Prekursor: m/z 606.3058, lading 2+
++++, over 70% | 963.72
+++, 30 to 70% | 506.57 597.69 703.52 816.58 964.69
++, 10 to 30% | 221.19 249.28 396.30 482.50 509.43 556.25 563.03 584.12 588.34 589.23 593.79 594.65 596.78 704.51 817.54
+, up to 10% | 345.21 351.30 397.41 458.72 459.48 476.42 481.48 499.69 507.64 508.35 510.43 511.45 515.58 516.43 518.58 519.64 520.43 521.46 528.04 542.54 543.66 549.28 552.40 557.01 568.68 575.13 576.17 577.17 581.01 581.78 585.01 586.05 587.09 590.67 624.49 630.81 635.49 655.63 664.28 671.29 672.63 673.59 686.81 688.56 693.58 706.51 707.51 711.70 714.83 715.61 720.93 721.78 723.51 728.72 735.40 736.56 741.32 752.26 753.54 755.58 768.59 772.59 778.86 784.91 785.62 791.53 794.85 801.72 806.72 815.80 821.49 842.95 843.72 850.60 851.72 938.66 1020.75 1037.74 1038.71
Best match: TFFIDENAVR - 0.99
Modifications: none
Formula: C55H82N14O17
Monoisotopic mass: 1210.5982 Da
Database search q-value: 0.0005
Precursor neutral mass: 1210.597 Da
Peak assignments: a2 221.19, b2 249.28, b3 396.30, b3+i 397.41, y4 459.48, a4 481.48, y8^2 482.50, b4 509.43, b4+i 510.43, y9^2 556.25, y5 588.34, parent-H2O^2 597.69, b5 624.49, y6 703.52, y6+i 704.51, b6 753.54, y7 816.58, y7+i 817.54, b7-NH3 850.60, b8 938.66, y8 963.72, y8+i 964.69

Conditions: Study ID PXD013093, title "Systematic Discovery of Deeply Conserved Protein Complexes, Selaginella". Sample from Selaginella moellendorffii. Experimental condition: run type: fraction series; material: green tissue; extract: native protein extract, size exclusion chromatography; fraction: SEC fraction 23. Digestion of the proteins employed trypsin. Note that the instrument was Orbitrap Fusion Lumos. Fragment tolerance: 0.5 m/z.